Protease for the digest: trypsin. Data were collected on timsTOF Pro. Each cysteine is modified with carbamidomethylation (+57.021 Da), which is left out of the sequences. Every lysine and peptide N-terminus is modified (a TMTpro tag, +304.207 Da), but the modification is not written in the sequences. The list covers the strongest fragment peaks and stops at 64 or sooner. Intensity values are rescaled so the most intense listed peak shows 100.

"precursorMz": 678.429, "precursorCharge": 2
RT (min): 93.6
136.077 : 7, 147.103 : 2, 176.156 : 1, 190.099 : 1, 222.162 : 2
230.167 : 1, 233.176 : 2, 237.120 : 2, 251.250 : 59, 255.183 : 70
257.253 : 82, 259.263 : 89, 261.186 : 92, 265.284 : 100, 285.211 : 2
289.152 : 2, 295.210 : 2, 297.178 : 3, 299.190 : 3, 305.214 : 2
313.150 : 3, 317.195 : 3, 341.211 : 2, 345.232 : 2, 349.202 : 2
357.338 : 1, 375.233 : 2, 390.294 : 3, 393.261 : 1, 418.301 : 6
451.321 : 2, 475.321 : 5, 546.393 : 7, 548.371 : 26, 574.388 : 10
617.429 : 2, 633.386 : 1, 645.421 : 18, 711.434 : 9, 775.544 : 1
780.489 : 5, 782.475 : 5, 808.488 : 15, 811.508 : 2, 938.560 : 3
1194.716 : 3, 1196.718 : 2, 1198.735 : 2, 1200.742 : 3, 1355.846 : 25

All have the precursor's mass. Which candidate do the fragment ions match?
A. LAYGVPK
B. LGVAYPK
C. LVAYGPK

B = LGVAYPK. How many b and y ions match? 5 for A, 10 for B and 5 for C.

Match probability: 99%
Peak labels:
451.321 y1 +K
548.371 y2 +P
711.434 y3 +Y
782.475 y4 +A
938.560 y6 +GV
418.301 b1 +L
475.321 b2 +G
574.388 b3 +V
645.421 b4 +A
808.488 b5 +Y
546.393 a3
617.429 a4
780.489 a5
1355.846 precursor
136.077 imm. Y
305.214 whole tag